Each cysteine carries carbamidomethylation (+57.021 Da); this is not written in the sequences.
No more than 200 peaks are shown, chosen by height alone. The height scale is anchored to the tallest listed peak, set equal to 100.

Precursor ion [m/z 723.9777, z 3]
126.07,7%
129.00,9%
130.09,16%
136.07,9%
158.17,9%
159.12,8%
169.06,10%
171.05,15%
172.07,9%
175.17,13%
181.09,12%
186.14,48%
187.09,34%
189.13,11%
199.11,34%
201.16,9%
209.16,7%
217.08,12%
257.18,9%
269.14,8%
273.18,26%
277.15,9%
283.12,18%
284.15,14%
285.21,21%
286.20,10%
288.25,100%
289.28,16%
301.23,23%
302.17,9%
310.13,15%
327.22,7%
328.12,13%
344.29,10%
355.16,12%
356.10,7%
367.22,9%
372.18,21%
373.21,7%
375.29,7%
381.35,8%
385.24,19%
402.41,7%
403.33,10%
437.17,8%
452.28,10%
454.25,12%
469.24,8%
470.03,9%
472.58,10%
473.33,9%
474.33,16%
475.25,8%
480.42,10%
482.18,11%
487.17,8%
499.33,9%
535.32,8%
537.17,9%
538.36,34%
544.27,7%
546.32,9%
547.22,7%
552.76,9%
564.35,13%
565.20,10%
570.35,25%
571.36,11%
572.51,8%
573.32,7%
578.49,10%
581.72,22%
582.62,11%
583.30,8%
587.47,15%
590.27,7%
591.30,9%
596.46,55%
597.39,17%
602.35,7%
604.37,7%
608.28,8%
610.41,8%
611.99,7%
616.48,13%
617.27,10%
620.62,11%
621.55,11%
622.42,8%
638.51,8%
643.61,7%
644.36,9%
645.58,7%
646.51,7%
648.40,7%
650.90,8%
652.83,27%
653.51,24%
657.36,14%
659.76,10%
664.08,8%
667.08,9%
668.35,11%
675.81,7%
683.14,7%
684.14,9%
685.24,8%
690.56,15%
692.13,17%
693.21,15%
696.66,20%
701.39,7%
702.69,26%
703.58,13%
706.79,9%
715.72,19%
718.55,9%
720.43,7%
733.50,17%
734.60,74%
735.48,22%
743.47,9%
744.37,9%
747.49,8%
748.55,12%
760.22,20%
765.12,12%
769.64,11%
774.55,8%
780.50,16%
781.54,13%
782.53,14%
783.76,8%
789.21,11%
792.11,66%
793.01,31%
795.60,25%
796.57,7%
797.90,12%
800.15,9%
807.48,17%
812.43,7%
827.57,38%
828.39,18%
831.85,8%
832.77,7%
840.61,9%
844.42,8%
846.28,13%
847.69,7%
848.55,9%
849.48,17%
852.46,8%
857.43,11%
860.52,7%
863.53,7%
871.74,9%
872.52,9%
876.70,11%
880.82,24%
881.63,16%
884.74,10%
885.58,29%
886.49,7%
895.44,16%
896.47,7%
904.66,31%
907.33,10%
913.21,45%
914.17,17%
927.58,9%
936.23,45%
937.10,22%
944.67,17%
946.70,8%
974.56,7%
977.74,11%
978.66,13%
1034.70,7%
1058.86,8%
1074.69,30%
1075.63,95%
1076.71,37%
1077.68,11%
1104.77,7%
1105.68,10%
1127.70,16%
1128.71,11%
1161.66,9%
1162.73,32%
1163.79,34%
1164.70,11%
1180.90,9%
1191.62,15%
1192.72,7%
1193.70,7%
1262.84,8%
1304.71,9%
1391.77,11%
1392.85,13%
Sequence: ESEGNADYLSCHSM[Oxidation]VADLR
Estimated probability: 99%
Modifications: oxidation on M14
Chemical formula: C87H136N26O35S2
Calculated mass: 2168.9103 Da
Precursor mass error: +0.5 ppm
Share of listed intensity explained: 20%
Protein match: Uncharacterized protein (TGME49_319510, A0A125YM63)
Residues: 249-267
Precursor neutral mass: 2168.911 Da
Ions assigned:
mz,ion
136.07,immonium Y
175.17,y1
189.13,a2
199.11,b2-H2O
217.08,b2
288.25,y2
328.12,b3-H2O
403.33,y3
474.33,y4
552.76,y9^2
596.46,y10^2
652.83,y11^2
720.43,y6
734.60,y12^2
792.11,y13^2
807.48,y7
827.57,y14^2
913.21,y16^2
1191.62,y10
1192.72,y10+i
1304.71,y11

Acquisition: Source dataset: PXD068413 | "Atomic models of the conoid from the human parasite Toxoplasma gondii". Organism: Toxoplasma gondii. Digest: trypsin. The measurements were made on Orbitrap Eclipse. Fragments were measured at unit resolution, so match them within 0.5 m/z.